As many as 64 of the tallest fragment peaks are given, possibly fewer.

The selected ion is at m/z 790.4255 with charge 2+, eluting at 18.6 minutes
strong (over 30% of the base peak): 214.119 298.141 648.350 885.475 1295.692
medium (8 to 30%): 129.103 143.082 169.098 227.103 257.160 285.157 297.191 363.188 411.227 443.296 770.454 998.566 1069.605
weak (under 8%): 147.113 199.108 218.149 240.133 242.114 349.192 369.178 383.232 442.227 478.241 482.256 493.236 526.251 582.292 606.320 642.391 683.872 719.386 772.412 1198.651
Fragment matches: 147.11 = y1 +K | 443.30 = y4 +PAK | 642.39 = y7 +AGA | 770.45 = y9 +GA | 885.48 = y10 +N(+0.98) | 998.57 = y11 +I | 1069.61 = y12 +A | 1198.65 = y13 +E | 1295.69 = y14 +P | 648.35 = y14^2+ | 683.87 = y15^2+ +A | 719.39 = y16^2+ +A | 143.08 = b2 +AA | 214.12 = b3 +A | 285.16 = b4 +A | 582.29 = b7 +PEA | 129.10 = y1-H2O | 493.24 = b6-H2O | 257.16 = a4 | 169.10 = int AP | 199.11 = int PE-CO | 227.10 = int PE | 240.13 = int AAP | 297.19 = int PAK | 298.14 = int APE | 369.18 = int AAPE | 411.23 = int PEAI | 526.25 = int PEAIN(+0.98)
Call: AAAAPEAIN(+0.98)GAAGAPAKK (99%)
PTMs: deamidation on N9
Elemental formula: C68H114N20O23
Theoretical neutral mass: 1578.8366 Da
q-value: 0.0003
Protein: Uncharacterized protein (MXAN_5512, Q1D118)
Taxon: Myxococcus xanthus
Residues whose order the peaks leave open: G10-A11, A12-A14, P15-K17

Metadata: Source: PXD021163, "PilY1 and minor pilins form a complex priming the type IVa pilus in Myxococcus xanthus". Origin (species): Myxococcus xanthus DK 1622. Digestion was done with trypsin. For these measurements the instrument was Q Exactive.